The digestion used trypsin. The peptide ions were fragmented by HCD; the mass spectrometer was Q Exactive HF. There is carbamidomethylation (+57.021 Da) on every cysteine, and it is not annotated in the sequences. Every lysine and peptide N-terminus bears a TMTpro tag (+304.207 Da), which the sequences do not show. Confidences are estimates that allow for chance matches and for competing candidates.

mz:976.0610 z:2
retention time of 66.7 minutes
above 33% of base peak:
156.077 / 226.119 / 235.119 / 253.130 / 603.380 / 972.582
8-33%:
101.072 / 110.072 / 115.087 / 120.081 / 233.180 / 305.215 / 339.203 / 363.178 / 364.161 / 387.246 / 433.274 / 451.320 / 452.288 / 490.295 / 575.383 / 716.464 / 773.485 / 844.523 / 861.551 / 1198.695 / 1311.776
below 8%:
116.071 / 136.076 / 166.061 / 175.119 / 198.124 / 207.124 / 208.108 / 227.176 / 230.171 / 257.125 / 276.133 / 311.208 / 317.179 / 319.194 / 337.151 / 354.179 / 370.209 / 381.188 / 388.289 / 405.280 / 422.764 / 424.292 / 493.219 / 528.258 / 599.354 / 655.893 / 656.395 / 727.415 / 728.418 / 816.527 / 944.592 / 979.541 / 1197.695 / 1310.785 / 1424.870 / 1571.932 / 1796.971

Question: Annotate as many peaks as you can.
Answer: 156.077 (y(1)), 253.130 (y(2)), 381.188 (y(3)), 528.258 (y(4)), 979.541 (y(8)), 433.274 (b(1)), 490.295 (b(2)), 603.380 (b(3)), 716.464 (b(4)), 773.485 (b(5)), 844.523 (b(6)), 972.582 (b(7)), 1197.695 (b(9)), 1310.785 (b(10)), 235.119 (y(2)-H2O), 363.178 (y(3)-H2O), 364.161 (y(3)-NH3), 405.280 (a(1)), 575.383 (a(3)), 816.527 (a(6)), 944.592 (a(7)), 198.124 (QP-CO internal), 226.119 (QP internal), 227.176 (IL internal), 257.125 (GAQ internal), 276.133 (FQ internal), 339.203 (PQL internal), 354.179 (QPQ internal), 370.209 (LGAQ internal), 452.288 (PQLI internal), 599.354 (PQLIF internal), 727.415 (PQLIFQ internal), 101.072 (immonium Q), 110.072 (immonium H), 120.081 (immonium F), 305.215 (cleaved tag), 1198.695 (b(9)+i)

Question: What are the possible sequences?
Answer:
  QGILGAQPQLIFQPH 99%

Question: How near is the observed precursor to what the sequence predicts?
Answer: Using the theoretical m/z of 976.0579, one obtains an error of +3.2 ppm.

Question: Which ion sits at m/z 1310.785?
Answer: The ion b(10) gives the peak at m/z 1310.785; it corresponds to the first 10 residues (QGILGAQPQL), charge 1+.

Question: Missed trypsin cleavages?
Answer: No missed sites.

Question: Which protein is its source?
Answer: Cell cycle and apoptosis regulator protein 2 (CCAR2, Q8N163), residues 139 to 153.